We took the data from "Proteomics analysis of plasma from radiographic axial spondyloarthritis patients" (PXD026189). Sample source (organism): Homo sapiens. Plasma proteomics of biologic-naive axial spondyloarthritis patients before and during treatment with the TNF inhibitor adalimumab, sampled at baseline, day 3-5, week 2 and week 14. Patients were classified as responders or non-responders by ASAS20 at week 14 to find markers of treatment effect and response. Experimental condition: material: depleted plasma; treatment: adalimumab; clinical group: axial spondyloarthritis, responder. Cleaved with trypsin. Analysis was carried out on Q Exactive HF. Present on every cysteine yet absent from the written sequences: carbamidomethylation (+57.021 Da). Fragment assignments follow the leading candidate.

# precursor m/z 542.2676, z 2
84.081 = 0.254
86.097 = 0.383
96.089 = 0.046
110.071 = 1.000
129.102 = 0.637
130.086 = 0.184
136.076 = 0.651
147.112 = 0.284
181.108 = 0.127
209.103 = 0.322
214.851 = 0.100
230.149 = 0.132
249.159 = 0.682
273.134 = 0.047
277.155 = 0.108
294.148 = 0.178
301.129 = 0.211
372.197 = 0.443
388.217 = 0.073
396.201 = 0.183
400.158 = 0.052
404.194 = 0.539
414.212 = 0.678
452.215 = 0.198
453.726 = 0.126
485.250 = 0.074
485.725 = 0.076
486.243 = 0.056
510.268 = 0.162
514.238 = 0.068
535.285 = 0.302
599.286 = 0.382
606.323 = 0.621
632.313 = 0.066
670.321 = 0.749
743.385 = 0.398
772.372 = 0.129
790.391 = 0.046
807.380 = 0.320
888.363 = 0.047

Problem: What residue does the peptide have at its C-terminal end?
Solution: The residue is lysine (K).

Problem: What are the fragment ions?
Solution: 84.081 is K-NH3 immonium | 86.097 is L/I immonium | 110.071 is H immonium | 129.102 is y1-H2O | 130.086 is y1-NH3 | 136.076 is Y immonium | 147.112 is y1 | 181.108 is int. HA-CO | 209.103 is int. HA | 230.149 is y2-CH4SO | 249.159 is a2 | 273.134 is int. YH-CO | 277.155 is b2 | 294.148 is y2 | 301.129 is int. YH | 372.197 is y7-CH4SO++ | 388.217 is y4-CH4SO | 396.201 is b3-H2O | 404.194 is y7++ | 414.212 is b3 | 452.215 is y4 | 453.726 is y8-CH4SO++ | 485.250 is b4 | 485.725 is y8++ | 510.268 is prec-CH4SO++ | 535.285 is y5-CH4SO | 599.286 is y5 | 606.323 is y6-CH4SO | 632.313 is b5 | 670.321 is y6 | 743.385 is y7-CH4SO | 772.372 is b7-H2O | 790.391 is b7 | 807.380 is y7

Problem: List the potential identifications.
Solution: LYHAFSAM(+15.99)K
Est. probability: 0.99

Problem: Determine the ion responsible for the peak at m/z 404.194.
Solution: m/z 404.194 is identified as y7++, representing the last 7 residues (HAFSAMK), charge 2+.

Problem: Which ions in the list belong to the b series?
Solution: b2, b3, b4, b5 and b7.

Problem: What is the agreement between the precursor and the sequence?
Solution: The calculated m/z comes out at 542.2682, for an error of -1.2 ppm.